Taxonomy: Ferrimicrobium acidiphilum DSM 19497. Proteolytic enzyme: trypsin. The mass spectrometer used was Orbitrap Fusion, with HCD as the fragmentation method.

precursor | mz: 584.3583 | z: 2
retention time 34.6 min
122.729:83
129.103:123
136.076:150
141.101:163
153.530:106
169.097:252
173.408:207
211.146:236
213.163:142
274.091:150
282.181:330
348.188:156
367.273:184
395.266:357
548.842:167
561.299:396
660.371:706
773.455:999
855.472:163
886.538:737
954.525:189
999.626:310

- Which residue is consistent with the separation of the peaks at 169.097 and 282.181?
  Gap 113.084: leucine or isoleucine (L/I), residue mass 113.084.

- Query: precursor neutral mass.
  1166.702 Da, where the mass equals 2 times (m/z − 1.00728).

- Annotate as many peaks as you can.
  348.188 = y4 | 561.299 = y7 +AAA | 660.371 = y8 +V | 773.455 = y9 +I | 886.538 = y10 +L | 999.626 = y11 +L | 548.842 = y12++ +P | 169.097 = b2 +AP | 282.181 = b3 +L | 395.266 = b4 +L | 129.103 = y1-H2O | 141.101 = a2 | 367.273 = a4 | 211.146 = int PL

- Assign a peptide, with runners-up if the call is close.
  APLLIVAAAGSGK - 99%

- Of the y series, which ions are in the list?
  y4, y7, y8, y9, y10, y11 and y12.